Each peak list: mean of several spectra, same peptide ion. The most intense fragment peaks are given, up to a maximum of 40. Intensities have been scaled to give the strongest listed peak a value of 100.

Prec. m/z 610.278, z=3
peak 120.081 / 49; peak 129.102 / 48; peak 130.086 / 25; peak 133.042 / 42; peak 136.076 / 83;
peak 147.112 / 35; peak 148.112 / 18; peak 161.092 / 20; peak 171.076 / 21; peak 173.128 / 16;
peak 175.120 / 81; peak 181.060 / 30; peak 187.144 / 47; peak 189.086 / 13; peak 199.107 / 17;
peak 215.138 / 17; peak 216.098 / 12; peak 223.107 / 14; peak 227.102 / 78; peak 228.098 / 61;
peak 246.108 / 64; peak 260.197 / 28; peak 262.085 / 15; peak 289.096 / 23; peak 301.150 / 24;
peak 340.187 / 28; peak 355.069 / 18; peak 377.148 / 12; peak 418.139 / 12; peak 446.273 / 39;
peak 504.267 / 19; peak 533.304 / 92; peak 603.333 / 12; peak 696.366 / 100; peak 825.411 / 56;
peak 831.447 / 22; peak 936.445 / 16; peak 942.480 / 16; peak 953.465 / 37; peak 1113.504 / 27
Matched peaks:
y1	175.120
y4	446.273
y5	533.304
y6	696.366
y7	825.411
y8	953.465
y9	1113.504
b2	189.086
b3	246.108
b4	377.148
y8-NH3	936.445
b2-H2O	171.076
b3-H2O	228.098
a2	161.092
internal TL-CO	187.144
internal PE-CO	199.107
internal TL	215.138
internal PE	227.102
internal C[Carbamidomethyl]Q	289.096
internal PEI	340.187
internal C[Carbamidomethyl]QE	418.139
immonium C(cam)	133.042
immonium Y	136.076
First choice: TSGMPEIC[Carbamidomethyl]QEYSGTLR (99%)
Theoretical neutral mass: 1827.8131 Da
Protein's organism: Homo sapiens

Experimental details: The specimen is from Homo sapiens. Tandem mass spectra were obtained by HCD.